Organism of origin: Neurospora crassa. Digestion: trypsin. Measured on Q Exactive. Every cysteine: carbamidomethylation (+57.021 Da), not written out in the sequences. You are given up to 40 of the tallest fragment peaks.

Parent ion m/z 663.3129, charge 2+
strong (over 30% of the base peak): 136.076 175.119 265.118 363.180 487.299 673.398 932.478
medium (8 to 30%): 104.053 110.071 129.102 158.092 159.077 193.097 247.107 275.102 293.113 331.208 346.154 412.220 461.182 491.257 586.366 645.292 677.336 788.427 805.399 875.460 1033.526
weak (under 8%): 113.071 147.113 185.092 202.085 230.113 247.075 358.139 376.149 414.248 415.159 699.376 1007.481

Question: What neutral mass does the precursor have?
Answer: The m/z less the proton mass (1.00728), all multiplied by 2, is 1324.611 Da.

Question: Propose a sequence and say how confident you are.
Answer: EYTGSDSVGVGVR
Posterior probability: 0.90

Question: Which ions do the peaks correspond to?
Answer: 136.076 [Y immonium], 158.092 [y1-NH3], 159.077 [int(TG)], 175.119 [y1], 265.118 [a2], 275.102 [b2-H2O], 293.113 [b2], 331.208 [y3], 376.149 [b3-H2O], 487.299 [y5], 586.366 [y6], 673.398 [y7], 788.427 [y8], 875.460 [y9], 932.478 [y10], 1033.526 [y11]